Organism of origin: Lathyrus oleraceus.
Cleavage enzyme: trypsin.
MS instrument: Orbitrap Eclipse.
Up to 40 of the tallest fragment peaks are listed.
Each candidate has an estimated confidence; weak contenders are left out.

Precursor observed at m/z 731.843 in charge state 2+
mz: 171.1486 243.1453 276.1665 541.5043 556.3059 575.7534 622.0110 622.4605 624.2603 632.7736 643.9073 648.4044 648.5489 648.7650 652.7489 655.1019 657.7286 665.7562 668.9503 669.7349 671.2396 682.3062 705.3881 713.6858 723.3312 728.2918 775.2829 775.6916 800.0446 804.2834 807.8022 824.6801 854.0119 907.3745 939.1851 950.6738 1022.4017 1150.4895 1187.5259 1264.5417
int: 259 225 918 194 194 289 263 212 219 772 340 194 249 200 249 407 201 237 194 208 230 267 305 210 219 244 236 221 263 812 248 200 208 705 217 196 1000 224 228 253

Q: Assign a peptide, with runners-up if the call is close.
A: VVNKDGNTDEDTR - almost certain, 99%

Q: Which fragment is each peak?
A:
a2 171.1486
int(NK) 243.1453
y2 276.1665
b5 556.3059
y10^2+ 575.7534
y11-NH3^2+ 624.2603
y11^2+ 632.7736
y12^2+ 682.3062
prec-NH3^2+ 723.3312
y8 907.3745
y9 1022.4017
y10 1150.4895
b11 1187.5259
y11 1264.5417